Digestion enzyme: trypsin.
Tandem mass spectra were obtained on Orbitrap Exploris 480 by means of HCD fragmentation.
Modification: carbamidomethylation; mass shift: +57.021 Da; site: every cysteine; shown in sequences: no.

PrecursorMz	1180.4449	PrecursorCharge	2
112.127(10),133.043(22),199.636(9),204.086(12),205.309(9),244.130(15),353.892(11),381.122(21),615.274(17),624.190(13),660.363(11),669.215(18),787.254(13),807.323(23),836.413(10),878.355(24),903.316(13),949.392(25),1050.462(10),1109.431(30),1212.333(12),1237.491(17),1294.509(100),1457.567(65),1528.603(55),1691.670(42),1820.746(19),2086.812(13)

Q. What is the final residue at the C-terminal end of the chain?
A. Glutamine (Q).

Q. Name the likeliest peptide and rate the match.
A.
1. YGCCGAYAYGQCAACCSRPQ (confidence 99%)

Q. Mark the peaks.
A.
- C(cam) immonium, 133.043
- y2, 244.130
- b3, 381.122
- b6, 669.215
- y6, 807.323
- y7, 878.355
- b8, 903.316
- y8, 949.392
- y9, 1109.431
- y10, 1237.491
- y11, 1294.509
- y12, 1457.567
- y13, 1528.603
- y14, 1691.670

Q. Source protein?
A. Uncharacterized protein (HID58_063336, A0ABQ8A3Z2, Brassica napus), residues 59 to 78 (other genes whose proteins hold it: 3).